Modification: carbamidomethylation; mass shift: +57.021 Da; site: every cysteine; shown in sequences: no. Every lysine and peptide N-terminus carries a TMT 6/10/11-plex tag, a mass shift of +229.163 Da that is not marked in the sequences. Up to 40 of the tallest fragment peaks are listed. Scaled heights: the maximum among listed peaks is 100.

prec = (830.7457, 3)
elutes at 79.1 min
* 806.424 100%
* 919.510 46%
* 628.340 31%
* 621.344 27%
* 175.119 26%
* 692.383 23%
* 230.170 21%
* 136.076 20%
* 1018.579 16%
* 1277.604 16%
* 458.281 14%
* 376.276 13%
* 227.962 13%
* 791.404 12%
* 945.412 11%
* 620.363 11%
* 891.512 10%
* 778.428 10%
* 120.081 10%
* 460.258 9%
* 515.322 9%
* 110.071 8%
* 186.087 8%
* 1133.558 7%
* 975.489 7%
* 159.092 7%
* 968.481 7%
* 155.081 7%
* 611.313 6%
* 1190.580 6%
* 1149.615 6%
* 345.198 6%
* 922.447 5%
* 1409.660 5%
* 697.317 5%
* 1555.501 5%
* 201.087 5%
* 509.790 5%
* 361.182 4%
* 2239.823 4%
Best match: DLYANIVM[+15.9949]SGGTTMYPGIADR
Certainty: 55%
Next best: DLYANIVMSGGTTM[+15.9949]YPGIADR (45%)
Observed mass: 2489.215 Da
Explained peaks, taking the likeliest candidate:
y1	175.12
y3	361.18
y6	628.34
y7	791.40
y8	922.45
b1	345.20
b2	458.28
b3	621.34
b4	692.38
b5	806.42
b6	919.51
b7	1018.58
y6-NH3	611.31
a5	778.43
a6	891.51
internal-PG	155.08
internal-AN	186.09
imm. Y	136.08
intact tag	230.17

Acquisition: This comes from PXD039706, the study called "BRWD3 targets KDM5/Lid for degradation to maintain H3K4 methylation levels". Sample species: Drosophila melanogaster. Peptides were generated by digestion with trypsin. Fragmentation was carried out by HCD, with Orbitrap Fusion as the instrument.